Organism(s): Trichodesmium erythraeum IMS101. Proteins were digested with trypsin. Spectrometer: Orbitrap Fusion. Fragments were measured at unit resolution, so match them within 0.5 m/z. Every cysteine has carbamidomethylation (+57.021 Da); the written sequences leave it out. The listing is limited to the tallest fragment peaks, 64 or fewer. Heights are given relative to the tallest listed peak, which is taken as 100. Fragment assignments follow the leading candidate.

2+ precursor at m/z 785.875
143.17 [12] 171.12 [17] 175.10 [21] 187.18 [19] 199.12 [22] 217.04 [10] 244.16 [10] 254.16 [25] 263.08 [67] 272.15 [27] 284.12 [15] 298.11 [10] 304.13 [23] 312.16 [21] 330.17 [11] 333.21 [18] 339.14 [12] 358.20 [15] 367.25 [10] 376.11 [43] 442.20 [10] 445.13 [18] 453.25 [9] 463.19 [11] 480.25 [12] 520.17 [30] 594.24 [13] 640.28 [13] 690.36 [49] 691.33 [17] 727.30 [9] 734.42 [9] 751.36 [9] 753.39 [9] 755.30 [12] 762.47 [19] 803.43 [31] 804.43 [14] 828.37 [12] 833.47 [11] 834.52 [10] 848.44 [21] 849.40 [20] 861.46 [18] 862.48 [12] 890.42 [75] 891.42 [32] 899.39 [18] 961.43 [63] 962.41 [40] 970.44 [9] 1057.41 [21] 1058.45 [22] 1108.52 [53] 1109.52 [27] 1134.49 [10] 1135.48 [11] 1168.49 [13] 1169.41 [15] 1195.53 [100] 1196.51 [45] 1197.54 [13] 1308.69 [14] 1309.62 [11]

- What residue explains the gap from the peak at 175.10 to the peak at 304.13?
  Here the gap is 129.03, a match for glutamate (E) with its residue mass of 129.04.

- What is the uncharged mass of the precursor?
  1569.735 Da, obtained as 2 × (m/z − 1.00728).

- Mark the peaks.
  175.10 is y_1; 263.08 is b_2; 304.13 is y_2; 358.20 is b_3-H2O; 376.11 is b_3; 445.13 is b_4-H2O; 463.19 is b_4; 520.17 is y_4; 690.36 is y_6; 691.33 is y_6 iso1; 803.43 is y_7; 804.43 is y_7 iso1; 890.42 is y_8; 891.42 is y_8 iso1; 961.43 is y_9; 962.41 is y_9 iso1; 1108.52 is y_10; 1109.52 is y_10 iso1; 1195.53 is y_11; 1196.51 is y_11 iso1; 1308.69 is y_12; 1309.62 is y_12 iso1

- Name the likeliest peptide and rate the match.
    M(+15.99)DLSFASLGISEER: 0.99

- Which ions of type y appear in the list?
  y1, y2, y4, y6, y7, y8, y9, y10, y11 and y12.

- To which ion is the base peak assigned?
  Ion: y_11. m/z: 1195.53. Corresponds to the last 11 residues (SFASLGISEER), charge 1+.

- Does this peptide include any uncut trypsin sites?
  There are none.